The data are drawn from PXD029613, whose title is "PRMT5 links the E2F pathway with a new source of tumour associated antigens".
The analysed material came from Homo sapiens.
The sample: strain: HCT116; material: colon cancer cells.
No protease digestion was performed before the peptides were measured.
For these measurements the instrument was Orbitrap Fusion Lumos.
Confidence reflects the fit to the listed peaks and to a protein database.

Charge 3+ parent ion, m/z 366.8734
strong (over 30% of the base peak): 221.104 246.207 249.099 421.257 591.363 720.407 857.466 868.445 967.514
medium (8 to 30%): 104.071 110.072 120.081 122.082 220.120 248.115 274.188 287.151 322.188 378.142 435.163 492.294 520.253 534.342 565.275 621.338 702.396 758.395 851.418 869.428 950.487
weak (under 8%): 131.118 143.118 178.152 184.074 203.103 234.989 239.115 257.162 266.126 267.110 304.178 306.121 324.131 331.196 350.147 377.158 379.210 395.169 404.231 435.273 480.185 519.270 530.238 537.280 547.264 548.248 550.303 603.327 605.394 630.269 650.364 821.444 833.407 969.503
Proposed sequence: LQHEGIFRV [99%]
Modified residues: none
Precursor neutral mass: 1097.598 Da
Order not shown by the fragments: L1-Q2, R8-V9
Fragment ions: 720.407: y6; 591.363: y5; 249.099: HE-H2O internal; 421.257: y3; 967.514: y8-H2O; 857.466: y7; 110.072: H immonium; 702.396: y6-H2O; 120.081: F immonium; 534.342: y4; 274.188: y2; 565.275: b5; 257.162: y2-NH3; 267.110: HE internal; 379.210: b3; 266.126: QH internal; 548.248: b5-NH3; 404.231: y3-NH3; 547.264: b5-H2O; 395.169: QHE internal; 324.131: HEG internal; 306.121: HEG-H2O internal; 377.158: QHE-H2O internal; 239.115: HE-CO internal; 304.178: FR internal; 537.280: a5